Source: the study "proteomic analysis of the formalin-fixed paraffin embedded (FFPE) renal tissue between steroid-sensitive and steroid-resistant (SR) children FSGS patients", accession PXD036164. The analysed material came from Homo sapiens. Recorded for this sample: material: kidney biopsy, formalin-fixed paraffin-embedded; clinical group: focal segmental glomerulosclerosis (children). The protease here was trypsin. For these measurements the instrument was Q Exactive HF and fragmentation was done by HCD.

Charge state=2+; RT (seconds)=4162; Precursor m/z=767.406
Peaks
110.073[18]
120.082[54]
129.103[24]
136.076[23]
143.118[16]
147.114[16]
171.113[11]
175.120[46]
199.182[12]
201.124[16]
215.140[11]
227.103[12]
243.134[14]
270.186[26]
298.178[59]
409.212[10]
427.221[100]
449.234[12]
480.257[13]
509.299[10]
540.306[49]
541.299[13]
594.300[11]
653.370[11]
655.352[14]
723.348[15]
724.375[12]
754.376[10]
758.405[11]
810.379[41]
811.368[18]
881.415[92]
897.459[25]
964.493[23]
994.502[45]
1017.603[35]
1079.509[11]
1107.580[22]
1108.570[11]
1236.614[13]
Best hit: [Formyl]-VGLELIASENFASR
Chance of being right: 0.85
Mods: formylation on the N-terminus | Chemical formula: C67H108N18O23 | Calculated mass: 1532.7835 Da | Matched intensity: 67% | Cleavages seen: 9 of 13 | Protein: Serine hydroxymethyltransferase, cytosolic (SHMT1, P34896) | Position in protein: 46-59 | Residues the ladder does not order: V1-L3, F11-S13
Peak assignments:
imm F	120.082
int(GL-28)	143.118
int(GL)	171.113
y_1	175.120
int(LE-28)	215.140
int(LE)	243.134
a_3	270.186
b_3	298.178
b_4-18	409.212
b_4	427.221
y_4	480.257
b_5	540.306
y_5	594.300
y_6	723.348
prec-18^2+	758.405
y_7	810.379
y_8	881.415
y_9	994.502
y_10	1107.580
y_11	1236.614